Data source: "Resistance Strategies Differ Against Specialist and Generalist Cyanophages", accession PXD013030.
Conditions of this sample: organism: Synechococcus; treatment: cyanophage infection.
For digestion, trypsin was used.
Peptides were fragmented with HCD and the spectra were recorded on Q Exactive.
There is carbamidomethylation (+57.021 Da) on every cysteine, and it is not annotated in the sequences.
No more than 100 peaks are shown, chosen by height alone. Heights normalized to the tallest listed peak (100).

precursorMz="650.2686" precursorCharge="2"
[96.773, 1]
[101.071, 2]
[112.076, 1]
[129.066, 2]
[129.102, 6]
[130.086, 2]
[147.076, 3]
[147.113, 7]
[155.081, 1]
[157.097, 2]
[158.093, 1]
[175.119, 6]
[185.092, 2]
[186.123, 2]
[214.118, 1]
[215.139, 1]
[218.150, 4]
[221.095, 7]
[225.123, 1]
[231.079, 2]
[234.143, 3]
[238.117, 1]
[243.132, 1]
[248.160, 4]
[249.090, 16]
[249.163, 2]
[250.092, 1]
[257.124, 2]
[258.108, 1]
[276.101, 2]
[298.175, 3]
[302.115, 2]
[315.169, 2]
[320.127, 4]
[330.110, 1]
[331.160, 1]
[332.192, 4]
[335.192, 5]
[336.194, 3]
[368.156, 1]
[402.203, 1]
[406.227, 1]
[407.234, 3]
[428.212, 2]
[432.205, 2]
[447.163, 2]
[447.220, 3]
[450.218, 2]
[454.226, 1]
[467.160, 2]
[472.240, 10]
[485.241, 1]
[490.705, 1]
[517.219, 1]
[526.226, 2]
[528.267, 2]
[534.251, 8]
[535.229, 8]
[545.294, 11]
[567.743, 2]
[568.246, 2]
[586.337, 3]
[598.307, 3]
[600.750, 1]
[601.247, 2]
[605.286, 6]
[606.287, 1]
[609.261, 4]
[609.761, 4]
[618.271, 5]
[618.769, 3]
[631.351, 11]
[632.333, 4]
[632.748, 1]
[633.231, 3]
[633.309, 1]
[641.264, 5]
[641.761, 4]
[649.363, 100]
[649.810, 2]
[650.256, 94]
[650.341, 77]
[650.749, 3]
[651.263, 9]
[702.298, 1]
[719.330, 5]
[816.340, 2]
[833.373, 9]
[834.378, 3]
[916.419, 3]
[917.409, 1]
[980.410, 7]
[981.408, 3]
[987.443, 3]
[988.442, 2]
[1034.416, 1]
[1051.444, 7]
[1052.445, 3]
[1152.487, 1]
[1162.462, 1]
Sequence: M(+15.99)TAM(+15.99)NNASDNAK - near certain, 99%
Modified residues: oxidation on M1 and oxidation on M4
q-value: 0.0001
Labelled peaks:
  129.102 y1-18
  130.086 y1-17
  147.113 y1
  185.092 b2-64
  218.150 y2
  221.095 a2
  231.079 b2-18
  249.090 b2
  250.092 b2 13C
  302.115 b3-18
  315.169 y3-17
  320.127 b3
  332.192 y3
  447.163 int(AM(+15.99)NN)
  447.220 y4
  467.160 b4
  490.705 y9^2
  517.219 y5-17
  526.226 y10^2
  534.251 y5
  567.743 y11-18^2
  568.246 y11-18^2 13C
  605.286 y6
  606.287 y6 13C
  618.271 precursor-64^2
  618.769 precursor-64^2 13C
  641.264 precursor-18^2
  641.761 precursor-18^2 13C
  702.298 y7-17
  719.330 y7
  816.340 y8-17
  833.373 y8
  834.378 y8 13C
  980.410 y9
  981.408 y9 13C
  987.443 y10-64
  988.442 y10-64 13C
  1034.416 y10-17
  1051.444 y10
  1052.445 y10 13C
  1152.487 y11